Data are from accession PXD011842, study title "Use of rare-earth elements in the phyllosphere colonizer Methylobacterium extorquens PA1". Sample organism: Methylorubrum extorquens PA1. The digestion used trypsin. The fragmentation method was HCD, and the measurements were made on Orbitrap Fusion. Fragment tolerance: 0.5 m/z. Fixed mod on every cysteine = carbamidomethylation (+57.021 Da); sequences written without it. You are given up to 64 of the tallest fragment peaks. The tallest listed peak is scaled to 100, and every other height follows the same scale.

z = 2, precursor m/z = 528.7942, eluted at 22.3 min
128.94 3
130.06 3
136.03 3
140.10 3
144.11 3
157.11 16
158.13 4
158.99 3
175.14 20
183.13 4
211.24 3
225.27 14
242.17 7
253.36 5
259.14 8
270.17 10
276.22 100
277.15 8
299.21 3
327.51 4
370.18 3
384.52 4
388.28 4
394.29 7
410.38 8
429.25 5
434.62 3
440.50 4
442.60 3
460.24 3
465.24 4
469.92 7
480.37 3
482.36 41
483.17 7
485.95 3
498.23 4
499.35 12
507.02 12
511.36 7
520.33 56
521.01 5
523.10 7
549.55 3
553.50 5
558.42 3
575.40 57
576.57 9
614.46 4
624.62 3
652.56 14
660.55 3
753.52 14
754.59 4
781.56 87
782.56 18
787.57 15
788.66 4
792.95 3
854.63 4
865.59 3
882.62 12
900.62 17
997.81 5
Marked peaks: 175.14 y1; 253.36 b2-17; 270.17 b2; 276.22 y2; 388.28 y3-17; 394.29 y7(2+); 482.36 b4; 483.17 b4 M+1; 553.50 b5; 558.42 y5-17; 575.40 y5; 576.57 y5 M+1; 652.56 b6; 753.52 a7; 781.56 b7; 782.56 b7 M+1; 787.57 y7; 788.66 y7 M+1; 865.59 b8-17; 882.62 b8; 900.62 y8
Ranking:
  RLPDAVETR [0.99]
Modified residues: none | Elemental formula: C44H77N15O15 | Bonds covered: 7 of 8 | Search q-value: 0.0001 | Organism: Methylorubrum extorquens | Neutral mass: 1055.574 Da | Order not fixed by the main ion series: P3-D4